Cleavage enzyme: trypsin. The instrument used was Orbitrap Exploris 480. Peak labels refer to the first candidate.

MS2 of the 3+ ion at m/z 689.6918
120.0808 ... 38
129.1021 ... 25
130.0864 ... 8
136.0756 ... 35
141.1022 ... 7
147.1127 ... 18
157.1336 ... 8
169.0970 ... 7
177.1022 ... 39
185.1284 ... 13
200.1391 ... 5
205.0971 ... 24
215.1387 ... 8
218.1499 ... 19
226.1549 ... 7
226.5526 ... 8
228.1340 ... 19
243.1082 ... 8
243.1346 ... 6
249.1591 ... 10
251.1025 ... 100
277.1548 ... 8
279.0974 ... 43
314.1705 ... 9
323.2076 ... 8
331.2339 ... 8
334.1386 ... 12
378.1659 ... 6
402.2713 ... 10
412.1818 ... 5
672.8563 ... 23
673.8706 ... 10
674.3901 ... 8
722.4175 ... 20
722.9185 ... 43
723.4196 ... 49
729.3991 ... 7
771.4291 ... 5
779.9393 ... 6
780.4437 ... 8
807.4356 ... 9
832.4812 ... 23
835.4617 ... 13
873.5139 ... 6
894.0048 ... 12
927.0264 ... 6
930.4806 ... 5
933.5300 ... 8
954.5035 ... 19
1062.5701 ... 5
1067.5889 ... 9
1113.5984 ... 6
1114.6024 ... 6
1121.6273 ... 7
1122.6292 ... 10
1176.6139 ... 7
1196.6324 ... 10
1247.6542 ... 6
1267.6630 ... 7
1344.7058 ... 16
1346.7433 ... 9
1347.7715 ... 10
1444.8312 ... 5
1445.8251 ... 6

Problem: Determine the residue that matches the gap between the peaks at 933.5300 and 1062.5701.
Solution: It works out to 129.0401, which fits glutamate (E) (residue mass 129.0426).

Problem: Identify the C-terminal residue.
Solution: Residue: lysine (K).

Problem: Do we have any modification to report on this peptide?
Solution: No modifications to list.

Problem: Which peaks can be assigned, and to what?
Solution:
177.1022: a2
120.0808: imm F
136.0756: imm Y
129.1021: y1-H2O
205.0971: b2
672.8563: y11 2+
832.4812: y6
147.1127: y1
1344.7058: y11
334.1386: b3
933.5300: y7
130.0864: y1-NH3
1176.6139: y9
729.3991: y12 2+
1247.6542: y10
412.1818: internal-PANE
1062.5701: y8

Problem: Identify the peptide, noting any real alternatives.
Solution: GFELYLPANETPFVWRK
Assignment confidence: firm

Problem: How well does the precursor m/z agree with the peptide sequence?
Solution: Taking 689.6948 as the calculated m/z, the error equals -4.3 ppm.

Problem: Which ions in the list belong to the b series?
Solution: b2 and b3.

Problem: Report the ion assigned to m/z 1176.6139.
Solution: The signal at m/z 1176.6139 is annotated y9: the last 9 residues (NETPFVWRK), charge 1+.